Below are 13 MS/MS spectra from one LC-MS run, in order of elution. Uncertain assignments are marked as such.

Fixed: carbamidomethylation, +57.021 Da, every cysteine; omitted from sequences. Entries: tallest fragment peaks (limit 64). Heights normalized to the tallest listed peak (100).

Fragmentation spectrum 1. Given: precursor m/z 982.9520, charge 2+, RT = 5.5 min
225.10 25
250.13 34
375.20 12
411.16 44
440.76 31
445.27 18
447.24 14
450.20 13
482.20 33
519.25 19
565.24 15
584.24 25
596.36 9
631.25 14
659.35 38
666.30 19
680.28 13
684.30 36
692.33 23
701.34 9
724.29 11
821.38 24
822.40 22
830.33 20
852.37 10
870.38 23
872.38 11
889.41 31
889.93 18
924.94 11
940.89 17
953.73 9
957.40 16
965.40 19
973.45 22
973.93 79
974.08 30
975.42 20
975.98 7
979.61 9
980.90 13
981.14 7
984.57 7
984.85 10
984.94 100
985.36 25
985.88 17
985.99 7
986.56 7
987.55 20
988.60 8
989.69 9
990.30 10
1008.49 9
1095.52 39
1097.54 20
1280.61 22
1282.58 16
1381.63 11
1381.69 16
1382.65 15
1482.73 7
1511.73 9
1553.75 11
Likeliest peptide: N(deam)AHSATTWSGQYVGGAEAR via the M+1 peak
Confidence in the match: 85%
Other contenders: anything else [15%]
Interpreted peaks: y3 at 375.20, y7 at 659.35, y8 at 822.40, y12 at 1280.61, y13 at 1381.63, y14 at 1482.73, y15 at 1553.75, y17^2 at 889.41, y18^2 at 924.94, b4 at 411.16, b5 at 482.20, b7 at 684.30, b8 at 870.38, b9 at 957.40, b6-18 at 565.24, b7-18 at 666.30, b8-18 at 852.37, p-18^2 at 973.45, p-17^2 at 973.93, y13+i at 1382.65

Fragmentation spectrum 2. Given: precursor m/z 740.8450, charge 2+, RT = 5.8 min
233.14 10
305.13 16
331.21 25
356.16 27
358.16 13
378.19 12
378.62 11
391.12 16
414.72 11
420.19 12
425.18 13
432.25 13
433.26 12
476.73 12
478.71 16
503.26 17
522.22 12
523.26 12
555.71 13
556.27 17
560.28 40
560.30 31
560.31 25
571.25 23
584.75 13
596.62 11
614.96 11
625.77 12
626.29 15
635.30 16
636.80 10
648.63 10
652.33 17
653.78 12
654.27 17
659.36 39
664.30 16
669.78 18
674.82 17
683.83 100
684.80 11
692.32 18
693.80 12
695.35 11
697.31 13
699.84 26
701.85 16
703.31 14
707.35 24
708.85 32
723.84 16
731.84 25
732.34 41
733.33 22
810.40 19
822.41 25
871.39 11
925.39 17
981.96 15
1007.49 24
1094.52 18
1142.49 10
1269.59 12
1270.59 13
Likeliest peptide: NPGSSLW(diox)M(ox)QTVGR
Confidence in the match: 90%
Interpreted peaks: y3 at 331.21, y4 at 432.25, y5 at 560.31, y6 at 707.35, y11 at 1269.59, y11^2 at 635.30, y12^2 at 683.83, b4 at 356.16, b6 at 556.27, y11-18^2 at 626.29, y12-18^2 at 674.82, b5-18 at 425.18, p-64^2 at 708.85, p-18^2 at 731.84, p-17^2 at 732.34, y11+i at 1270.59

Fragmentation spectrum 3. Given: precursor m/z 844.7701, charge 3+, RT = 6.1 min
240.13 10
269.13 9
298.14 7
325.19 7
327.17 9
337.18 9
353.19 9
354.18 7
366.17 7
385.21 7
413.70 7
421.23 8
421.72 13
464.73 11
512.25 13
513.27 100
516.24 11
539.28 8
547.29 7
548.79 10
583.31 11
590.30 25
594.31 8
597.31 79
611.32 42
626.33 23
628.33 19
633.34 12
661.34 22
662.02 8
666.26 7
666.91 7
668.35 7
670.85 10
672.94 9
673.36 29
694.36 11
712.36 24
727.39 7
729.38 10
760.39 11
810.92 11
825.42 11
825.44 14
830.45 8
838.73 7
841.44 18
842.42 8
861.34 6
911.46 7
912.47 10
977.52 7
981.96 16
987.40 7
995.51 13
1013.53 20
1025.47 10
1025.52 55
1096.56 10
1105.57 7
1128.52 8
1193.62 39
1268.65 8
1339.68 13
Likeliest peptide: GASAPQVTLSTPSAAPAPSPAPAQETK
Confidence in the match: 99%
Interpreted peaks: y6 at 673.36, y6^2 at 337.18, y8 at 841.44, y8^2 at 421.23, y9^2 at 464.73, y10 at 1025.52, y10^2 at 513.27, y11 at 1096.56, y11^2 at 548.79, y12 at 1193.62, y12^2 at 597.31, y14^2 at 668.35, y16^2 at 760.39, y17^2 at 810.92, b6 at 512.25, b7 at 611.32, b8 at 712.36, b9 at 825.44, b10 at 912.47, b11 at 1013.53, b14 at 1268.65, b15 at 1339.68, b4-18 at 269.13, b5-18 at 366.17, b8-18 at 694.36, b11-18 at 995.51, int. AAP at 240.13, int. PQV at 325.19

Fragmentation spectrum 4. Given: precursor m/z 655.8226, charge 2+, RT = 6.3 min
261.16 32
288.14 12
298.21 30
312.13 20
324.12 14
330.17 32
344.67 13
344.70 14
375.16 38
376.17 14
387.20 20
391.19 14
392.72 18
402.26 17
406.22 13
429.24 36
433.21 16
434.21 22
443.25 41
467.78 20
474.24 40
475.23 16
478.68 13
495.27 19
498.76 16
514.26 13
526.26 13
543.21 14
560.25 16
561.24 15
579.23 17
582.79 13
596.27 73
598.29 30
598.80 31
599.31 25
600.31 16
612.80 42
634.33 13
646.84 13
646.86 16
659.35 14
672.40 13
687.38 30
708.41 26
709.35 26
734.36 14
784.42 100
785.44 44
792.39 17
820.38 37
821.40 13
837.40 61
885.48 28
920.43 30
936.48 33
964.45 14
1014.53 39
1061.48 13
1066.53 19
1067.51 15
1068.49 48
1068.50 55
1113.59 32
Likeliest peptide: SPW(kyn)VQIYGDNK
Confidence in the match: 85%
Other contenders: anything else [15%]
Interpreted peaks: y2 at 261.16, y4 at 433.21, y5 at 596.27, y6 at 709.35, y7 at 837.40, y8 at 936.48, b3 at 375.16, b4 at 474.24, y7-17 at 820.38, int. PW(kyn)V at 387.20

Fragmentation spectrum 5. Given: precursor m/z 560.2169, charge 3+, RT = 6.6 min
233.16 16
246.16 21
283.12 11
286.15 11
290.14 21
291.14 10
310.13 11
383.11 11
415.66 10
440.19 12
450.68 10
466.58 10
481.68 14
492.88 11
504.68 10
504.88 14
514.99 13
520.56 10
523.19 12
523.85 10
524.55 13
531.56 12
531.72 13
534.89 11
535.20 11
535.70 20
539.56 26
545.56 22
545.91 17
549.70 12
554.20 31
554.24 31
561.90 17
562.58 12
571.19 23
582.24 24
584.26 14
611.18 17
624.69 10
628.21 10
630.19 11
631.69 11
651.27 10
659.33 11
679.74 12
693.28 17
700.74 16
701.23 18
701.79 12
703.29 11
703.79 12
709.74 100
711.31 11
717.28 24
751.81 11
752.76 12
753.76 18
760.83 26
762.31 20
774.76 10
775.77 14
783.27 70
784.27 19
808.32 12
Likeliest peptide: LFYNDYNEYEDR + a calcium ion in place of two protons (+37.947 Da) (site open)
Confidence in the match: 90%
Interpreted peaks: y2 at 290.14, y4 at 582.24, y8^2 at 571.19, y9^2 at 628.21, y10^2 at 709.74, y11^2 at 783.27, y4-17^2 at 283.12, y5-18 at 693.28, y6-17 at 808.32, y10-18^2 at 700.74, y10-17^2 at 701.23, y11-17^2 at 774.76, a2 at 233.16, p-18^3 at 554.20

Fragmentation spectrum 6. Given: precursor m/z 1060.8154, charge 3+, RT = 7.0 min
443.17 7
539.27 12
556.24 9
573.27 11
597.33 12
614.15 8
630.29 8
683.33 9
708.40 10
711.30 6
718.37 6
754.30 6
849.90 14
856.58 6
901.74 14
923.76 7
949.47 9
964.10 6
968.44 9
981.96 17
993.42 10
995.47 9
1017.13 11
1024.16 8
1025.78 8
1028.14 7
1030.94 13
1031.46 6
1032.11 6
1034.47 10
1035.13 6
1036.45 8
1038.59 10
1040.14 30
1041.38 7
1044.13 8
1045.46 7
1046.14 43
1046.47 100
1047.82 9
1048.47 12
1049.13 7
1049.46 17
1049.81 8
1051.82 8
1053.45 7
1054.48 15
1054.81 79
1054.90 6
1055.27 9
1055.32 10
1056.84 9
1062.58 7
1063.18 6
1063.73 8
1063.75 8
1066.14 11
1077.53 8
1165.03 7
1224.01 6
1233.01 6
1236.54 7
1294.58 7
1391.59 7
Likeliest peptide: EFNSITCENEMKPDATLVQSGSTNTNIR and an aluminium ion in place of three protons (+23.958 Da), position not fixed by the fragments
Confidence in the match: 40%
Other contenders: anything else [60%]
Interpreted peaks: y6 at 718.37, y9 at 949.47, y10 at 1077.53, y10^2 at 539.27, y21^2 at 1165.03, y19-18^2 at 1034.47, y22-17^2 at 1236.54, b5-18 at 573.27, p-18^3 at 1054.81

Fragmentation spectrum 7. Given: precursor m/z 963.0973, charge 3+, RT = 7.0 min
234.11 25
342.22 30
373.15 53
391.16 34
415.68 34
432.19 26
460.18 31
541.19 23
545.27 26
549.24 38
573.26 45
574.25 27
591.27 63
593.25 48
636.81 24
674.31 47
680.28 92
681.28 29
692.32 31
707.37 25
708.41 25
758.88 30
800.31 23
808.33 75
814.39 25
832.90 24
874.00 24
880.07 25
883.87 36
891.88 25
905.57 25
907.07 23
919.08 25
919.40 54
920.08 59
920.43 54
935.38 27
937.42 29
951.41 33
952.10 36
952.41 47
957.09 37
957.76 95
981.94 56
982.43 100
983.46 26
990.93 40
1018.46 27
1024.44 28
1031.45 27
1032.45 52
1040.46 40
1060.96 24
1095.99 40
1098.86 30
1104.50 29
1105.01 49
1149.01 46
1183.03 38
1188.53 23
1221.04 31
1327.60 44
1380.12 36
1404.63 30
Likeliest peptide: EFNSITCENEMKPDATLVQSGSTNTN
Confidence in the match: 90%
Interpreted peaks: y2 at 234.11, y6 at 593.25, y7 at 680.28, y8 at 808.33, y14 at 1404.63, y19^2 at 1018.46, y21^2 at 1149.01, y25^3 at 920.08, b3 at 391.16, b5 at 591.27, b6 at 692.32, b15^2 at 883.87, b17^2 at 990.93, b18^2 at 1040.46, b19^2 at 1104.50, b24^2 at 1327.60, b3-18 at 373.15, b4-18 at 460.18, b5-18 at 573.26, b5-17 at 574.25, b6-18 at 674.31, b17-18^2 at 981.94, b17-17^2 at 982.43, b18-18^2 at 1031.45, b19-17^2 at 1095.99, p-18^3 at 957.09

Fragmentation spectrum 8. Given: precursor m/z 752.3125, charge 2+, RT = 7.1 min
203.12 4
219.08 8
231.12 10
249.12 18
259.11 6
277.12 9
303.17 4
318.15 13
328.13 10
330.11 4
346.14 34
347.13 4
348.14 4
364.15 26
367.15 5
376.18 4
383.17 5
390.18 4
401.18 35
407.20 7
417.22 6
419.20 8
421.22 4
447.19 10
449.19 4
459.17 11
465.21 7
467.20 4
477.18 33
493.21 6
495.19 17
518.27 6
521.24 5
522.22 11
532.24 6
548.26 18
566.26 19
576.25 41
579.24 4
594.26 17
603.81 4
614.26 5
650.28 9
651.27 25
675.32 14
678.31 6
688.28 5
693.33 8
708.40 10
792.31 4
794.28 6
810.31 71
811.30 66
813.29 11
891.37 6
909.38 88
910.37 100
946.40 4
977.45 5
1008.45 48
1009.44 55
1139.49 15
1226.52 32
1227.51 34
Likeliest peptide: EFSMVVCEN(deam)EMK
Confidence in the match: 60%
Other contenders: EFSMVVCENEMK via the M+1 peak [40%]
Deamidation and a 13C precursor both add about 1 Da.
Interpreted peaks for the leading candidate: y3 at 407.20, y4 at 522.22, y5 at 651.27, y6 at 811.30, y7 at 910.37, y8 at 1009.44, y10 at 1227.51, y10^2 at 614.26, b2 at 277.12, b3 at 364.15, b4 at 495.19, b5 at 594.26, b6 at 693.33, b2-18 at 259.11, b3-18 at 346.14, b4-18 at 477.18, b5-18 at 576.25, b6-18 at 675.32, a2 at 249.12, a4 at 467.20, a5 at 566.26, int. MV-28 at 203.12, int. SM at 219.08, int. MV at 231.12, int. SMV at 318.15, int. SMVV at 417.22

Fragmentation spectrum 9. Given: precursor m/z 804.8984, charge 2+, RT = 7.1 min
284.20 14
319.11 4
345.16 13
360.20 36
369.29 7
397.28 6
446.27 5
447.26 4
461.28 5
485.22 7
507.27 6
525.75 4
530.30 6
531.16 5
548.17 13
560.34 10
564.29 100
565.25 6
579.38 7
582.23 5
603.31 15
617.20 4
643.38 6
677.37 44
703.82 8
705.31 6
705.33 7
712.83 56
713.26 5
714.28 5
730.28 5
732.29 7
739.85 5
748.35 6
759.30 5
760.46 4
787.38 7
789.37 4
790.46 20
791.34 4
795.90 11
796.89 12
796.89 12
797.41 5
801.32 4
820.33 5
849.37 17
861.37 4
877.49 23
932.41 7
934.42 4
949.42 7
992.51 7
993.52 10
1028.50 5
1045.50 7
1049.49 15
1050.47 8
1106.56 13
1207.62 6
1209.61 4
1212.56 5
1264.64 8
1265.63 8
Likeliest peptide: IACGTNDSLIGFGQR
Confidence in the match: 99%
Interpreted peaks: y3 at 360.20, y4 at 507.27, y5 at 564.29, y6 at 677.37, y7 at 790.46, y8 at 877.49, y9 at 992.51, y10 at 1106.56, y11 at 1207.62, y12 at 1264.64, y13^2 at 712.83, y14^2 at 748.35, b3 at 345.16, b7 at 732.29, b9 at 932.41, b10 at 1045.50, y13-18^2 at 703.82, b5-18 at 485.22, b8-18 at 801.32, p-18^2 at 795.90, int. LIG at 284.20, int. CGT at 319.11, y12+i at 1265.63

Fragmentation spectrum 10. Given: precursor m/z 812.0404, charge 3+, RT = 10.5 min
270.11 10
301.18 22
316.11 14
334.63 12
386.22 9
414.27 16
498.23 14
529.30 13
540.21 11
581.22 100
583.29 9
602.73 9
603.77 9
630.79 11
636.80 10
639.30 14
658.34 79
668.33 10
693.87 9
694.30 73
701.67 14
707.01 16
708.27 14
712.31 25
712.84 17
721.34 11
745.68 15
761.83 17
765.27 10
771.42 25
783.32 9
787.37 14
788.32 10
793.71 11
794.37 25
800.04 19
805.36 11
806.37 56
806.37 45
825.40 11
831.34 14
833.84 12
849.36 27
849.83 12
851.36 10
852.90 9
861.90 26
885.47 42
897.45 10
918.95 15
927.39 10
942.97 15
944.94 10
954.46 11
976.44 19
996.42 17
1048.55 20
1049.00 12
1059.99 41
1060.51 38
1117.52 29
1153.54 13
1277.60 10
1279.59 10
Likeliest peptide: EADPDALLFYNDYNIEDLGPK, carrying a sodium ion in place of a proton (+21.982 Da) at an undetermined site
Confidence in the match: 90%
Interpreted peaks: y3 at 301.18, y4 at 414.27, y5 at 529.30, y6 at 658.34, y7 at 771.42, y7^2 at 386.22, y8 at 885.47, y9 at 1048.55, y11 at 1277.60, y11^2 at 639.30, y13^2 at 794.37, y16^2 at 942.97, y18^2 at 1059.99, y18^3 at 707.01, y19^2 at 1117.52, b3 at 316.11, y11-17^2 at 630.79, y12-17^2 at 712.31, b9-18 at 976.44, p-17^3 at 806.37

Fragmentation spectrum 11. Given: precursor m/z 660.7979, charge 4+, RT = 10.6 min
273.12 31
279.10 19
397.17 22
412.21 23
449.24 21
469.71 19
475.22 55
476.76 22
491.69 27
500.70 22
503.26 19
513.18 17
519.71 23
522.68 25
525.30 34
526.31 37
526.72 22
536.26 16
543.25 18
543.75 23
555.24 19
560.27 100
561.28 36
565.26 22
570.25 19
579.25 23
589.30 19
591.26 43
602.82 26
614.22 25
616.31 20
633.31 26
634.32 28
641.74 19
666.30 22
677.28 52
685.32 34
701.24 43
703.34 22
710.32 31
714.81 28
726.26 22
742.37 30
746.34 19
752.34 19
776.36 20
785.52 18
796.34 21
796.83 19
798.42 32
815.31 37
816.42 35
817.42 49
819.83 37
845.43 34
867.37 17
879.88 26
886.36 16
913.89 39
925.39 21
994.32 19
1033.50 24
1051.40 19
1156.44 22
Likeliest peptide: QYPSLNLYAYDVVNEAVSDDANR and an aluminium ion in place of three protons (+23.958 Da), position not fixed by the fragments
Confidence in the match: 40%
Other contenders: anything else [60%]
Interpreted peaks: y4 at 475.22, y6 at 677.28, y7 at 776.36, y9^2 at 500.70, b5 at 589.30, b6 at 703.34, b7 at 816.42, y9-18^2 at 491.69, b6-18 at 685.32, b7-18 at 798.42, b9-17 at 1033.50

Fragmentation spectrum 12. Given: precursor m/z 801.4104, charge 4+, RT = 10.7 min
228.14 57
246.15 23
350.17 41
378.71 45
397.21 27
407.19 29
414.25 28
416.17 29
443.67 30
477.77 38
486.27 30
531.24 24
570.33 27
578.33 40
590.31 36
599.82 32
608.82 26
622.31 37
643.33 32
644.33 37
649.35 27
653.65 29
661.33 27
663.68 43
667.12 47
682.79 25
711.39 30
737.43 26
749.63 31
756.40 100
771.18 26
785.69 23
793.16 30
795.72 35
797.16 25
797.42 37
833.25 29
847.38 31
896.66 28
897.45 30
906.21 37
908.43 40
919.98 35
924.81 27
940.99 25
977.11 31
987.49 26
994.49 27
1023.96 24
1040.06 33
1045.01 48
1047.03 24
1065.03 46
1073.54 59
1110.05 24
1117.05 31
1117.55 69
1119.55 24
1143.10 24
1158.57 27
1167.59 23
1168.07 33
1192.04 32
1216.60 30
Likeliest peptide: none found

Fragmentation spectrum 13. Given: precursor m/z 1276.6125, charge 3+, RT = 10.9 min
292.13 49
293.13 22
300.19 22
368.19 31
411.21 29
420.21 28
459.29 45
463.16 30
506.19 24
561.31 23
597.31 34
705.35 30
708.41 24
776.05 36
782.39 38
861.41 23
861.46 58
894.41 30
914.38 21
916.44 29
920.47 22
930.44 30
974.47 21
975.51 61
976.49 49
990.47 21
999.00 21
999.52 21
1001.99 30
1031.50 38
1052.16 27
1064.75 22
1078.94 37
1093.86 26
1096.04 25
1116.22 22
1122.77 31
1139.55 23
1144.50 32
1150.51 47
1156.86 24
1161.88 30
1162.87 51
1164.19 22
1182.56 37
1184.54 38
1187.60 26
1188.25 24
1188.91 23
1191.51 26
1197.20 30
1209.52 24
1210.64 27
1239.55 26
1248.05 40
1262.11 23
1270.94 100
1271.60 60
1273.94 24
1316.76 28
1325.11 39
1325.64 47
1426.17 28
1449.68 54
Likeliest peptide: GPVNIDWFTFGVESSSTGLGDLN(deam)GDGNINSSDLQALK via the M+2 peak
Confidence in the match: 45%
Other contenders: GPVNIDWFTFGVESSSTGLGDLNGDGNIN(deam)SSDLQALK via the M+2 peak [10%]; GPVNIDWFTFGVESSSTGLGDLNGDGN(deam)INSSDLQALK via the M+2 peak [5%]; anything else [40%]
Interpreted peaks for the leading candidate: y4 at 459.29, y8 at 861.46, y9 at 975.51, y18^2 at 916.44, y24^2 at 1182.56, y27^2 at 1325.11, b4 at 368.19, b7 at 782.39

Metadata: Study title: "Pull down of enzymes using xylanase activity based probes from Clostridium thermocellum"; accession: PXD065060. Sample organism: Acetivibrio thermocellus DSM 2360. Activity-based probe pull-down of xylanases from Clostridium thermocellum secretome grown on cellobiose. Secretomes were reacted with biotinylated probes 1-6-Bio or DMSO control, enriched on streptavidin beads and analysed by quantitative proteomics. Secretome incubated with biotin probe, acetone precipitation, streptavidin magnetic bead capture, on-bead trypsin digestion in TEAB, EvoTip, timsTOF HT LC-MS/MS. Recorded for this sample: strain: DSM 2360; material: secretome; medium: MTC medium with cellobiose. Peptides were generated by digestion with trypsin. Spectra were acquired on timsTOF HT.